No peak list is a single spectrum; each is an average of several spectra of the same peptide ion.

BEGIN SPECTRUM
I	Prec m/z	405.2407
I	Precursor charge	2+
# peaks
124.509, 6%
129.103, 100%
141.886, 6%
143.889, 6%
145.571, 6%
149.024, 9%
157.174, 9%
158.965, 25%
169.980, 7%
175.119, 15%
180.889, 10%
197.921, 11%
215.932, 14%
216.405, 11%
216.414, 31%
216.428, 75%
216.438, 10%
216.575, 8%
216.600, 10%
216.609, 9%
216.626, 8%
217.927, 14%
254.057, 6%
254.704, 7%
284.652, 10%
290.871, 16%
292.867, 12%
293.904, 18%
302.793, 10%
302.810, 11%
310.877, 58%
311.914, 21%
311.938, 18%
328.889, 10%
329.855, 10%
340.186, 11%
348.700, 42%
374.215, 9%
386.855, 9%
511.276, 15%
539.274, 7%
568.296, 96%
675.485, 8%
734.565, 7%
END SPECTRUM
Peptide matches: {"LKGHAQR": "very strong, 99%"}
Modifications: none | Calculated monoisotopic mass: 808.4668 Da | Matched intensity: 24% | Bond coverage: 5 of 6 | Residues the ladder does not order: A5-Q6
Marked peaks: 175.119 [y1] | 284.652 [y5++] | 340.186 [y6-NH3++] | 348.700 [y6++] | 374.215 [y3] | 511.276 [y4] | 568.296 [y5]

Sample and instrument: The sample was taken from Escherichia coli. The method of fragmentation was HCD.